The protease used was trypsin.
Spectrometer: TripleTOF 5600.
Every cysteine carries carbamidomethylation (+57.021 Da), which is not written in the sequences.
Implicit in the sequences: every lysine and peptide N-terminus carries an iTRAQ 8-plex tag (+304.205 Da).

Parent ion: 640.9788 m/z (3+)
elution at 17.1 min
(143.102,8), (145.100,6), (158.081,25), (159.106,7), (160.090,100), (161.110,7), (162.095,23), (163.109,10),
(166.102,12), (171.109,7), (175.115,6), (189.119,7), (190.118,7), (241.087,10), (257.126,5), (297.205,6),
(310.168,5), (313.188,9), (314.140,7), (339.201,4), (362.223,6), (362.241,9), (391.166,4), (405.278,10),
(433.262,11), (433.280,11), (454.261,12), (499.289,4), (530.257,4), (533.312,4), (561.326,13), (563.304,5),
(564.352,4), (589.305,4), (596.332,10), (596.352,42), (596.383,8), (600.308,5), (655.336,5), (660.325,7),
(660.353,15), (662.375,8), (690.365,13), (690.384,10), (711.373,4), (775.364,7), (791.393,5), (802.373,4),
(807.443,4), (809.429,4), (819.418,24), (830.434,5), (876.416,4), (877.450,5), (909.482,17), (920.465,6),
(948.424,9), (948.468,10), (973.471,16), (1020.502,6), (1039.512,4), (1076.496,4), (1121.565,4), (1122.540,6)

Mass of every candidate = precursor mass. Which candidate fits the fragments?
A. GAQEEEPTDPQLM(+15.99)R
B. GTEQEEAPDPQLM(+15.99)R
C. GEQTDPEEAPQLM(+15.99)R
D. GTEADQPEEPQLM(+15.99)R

Final answer: A, GAQEEEPTDPQLM(+15.99)R. How many b and y ions match? 11 for A, 4 for B, 3 for C and 3 for D.

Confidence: 99%
Fragment annotation:
b1 362.241
a2 405.278
b2 433.280
b3 561.326
y4 563.304
y5-CH4SO 596.352
y5 660.353
b4 690.365
y6 775.364
b5-NH3 802.373
b5 819.418
y7 876.416
y8-CH4SO 909.482
a6 920.465
b6 948.468
y8 973.471